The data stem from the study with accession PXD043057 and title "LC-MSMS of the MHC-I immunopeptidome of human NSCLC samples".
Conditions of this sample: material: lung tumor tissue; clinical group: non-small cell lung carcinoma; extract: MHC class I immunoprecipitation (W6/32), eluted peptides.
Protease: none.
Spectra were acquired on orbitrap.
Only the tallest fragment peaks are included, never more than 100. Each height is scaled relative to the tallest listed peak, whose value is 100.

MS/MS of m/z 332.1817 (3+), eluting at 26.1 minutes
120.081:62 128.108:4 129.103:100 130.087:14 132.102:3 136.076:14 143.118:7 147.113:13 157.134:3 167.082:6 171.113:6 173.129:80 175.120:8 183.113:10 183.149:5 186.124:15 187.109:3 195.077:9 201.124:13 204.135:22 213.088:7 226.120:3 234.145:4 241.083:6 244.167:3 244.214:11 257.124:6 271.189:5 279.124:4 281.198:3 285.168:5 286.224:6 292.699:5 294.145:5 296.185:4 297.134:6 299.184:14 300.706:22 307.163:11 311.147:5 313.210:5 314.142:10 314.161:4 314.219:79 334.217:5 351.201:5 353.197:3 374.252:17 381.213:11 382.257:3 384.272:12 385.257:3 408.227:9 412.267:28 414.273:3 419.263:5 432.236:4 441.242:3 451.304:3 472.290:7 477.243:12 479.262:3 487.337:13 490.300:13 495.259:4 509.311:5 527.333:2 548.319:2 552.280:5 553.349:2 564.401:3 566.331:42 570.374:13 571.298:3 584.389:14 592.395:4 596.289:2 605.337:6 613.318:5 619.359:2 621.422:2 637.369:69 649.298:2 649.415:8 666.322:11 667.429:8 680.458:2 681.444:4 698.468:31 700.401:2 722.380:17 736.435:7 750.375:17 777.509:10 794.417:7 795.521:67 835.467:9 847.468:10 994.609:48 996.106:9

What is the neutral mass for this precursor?
Neutral mass = 3 × (m/z − 1.00728) = 993.523 Da.

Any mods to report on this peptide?
No, nothing to report.

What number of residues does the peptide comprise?
Residue count: 10.

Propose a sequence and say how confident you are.
SLKNGSGFGK 99%

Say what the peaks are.
immonium F 120.08; y1-H2O 129.10; y1-NH3 130.09; y1 147.11; a2 173.13; b2-H2O 183.11; y2-H2O 186.12; y2-NH3 187.11; b2 201.12; y2 204.14; b7-NH3^2 314.16; y3 351.20; y4 408.23; y5-H2O 477.24; y5 495.26; y6 552.28; y7-NH3 649.30; y7 666.32; y8 794.42
Apparently also in the isolation window: RAAIPIAKR, charge 3, m/z 332.55; its peaks: y1 175.12; b3 299.18; y3 374.25; b4 412.27; y4 487.34; y5 584.39